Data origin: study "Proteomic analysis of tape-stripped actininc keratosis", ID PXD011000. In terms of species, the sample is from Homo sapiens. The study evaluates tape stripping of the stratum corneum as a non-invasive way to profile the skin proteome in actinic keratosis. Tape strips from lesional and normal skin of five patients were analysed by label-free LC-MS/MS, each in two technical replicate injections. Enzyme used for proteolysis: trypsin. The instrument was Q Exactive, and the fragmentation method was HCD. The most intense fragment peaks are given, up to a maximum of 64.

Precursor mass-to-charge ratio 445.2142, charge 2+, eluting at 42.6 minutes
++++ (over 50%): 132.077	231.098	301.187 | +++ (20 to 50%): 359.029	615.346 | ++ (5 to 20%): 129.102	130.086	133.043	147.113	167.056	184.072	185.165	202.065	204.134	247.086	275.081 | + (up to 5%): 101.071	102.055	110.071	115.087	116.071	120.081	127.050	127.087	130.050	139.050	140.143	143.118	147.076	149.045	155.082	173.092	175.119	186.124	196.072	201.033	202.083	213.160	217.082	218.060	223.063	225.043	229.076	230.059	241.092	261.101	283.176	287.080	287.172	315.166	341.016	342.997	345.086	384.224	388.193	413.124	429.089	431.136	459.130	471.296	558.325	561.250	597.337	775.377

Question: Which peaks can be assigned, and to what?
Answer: {"301.187": "y3", "615.346": "y7", "204.134": "y2", "129.102": "y1-H2O", "147.113": "y1", "275.081": "b2", "133.043": "imm C(cam)", "184.072": "internal-GSG-H2O", "130.086": "y1-NH3", "247.086": "a2", "558.325": "y6", "283.176": "y3-H2O", "186.124": "y2-H2O", "471.296": "y5", "388.193": "y8++", "597.337": "y7-H2O", "315.166": "internal-GSGL", "775.377": "y8", "202.083": "internal-GSG"}

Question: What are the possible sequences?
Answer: [Carbamidomethyl]-GC[Carbamidomethyl]GSGLPGK (confidence 0.90)

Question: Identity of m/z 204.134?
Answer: m/z 204.134 is identified as y2, representing the last 2 residues (GK), charge 1+.

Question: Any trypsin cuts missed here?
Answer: Missed cleavages: none.

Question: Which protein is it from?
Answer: Ly6/PLAUR domain-containing protein 3 (LYPD3, O95274), residues 81 to 89.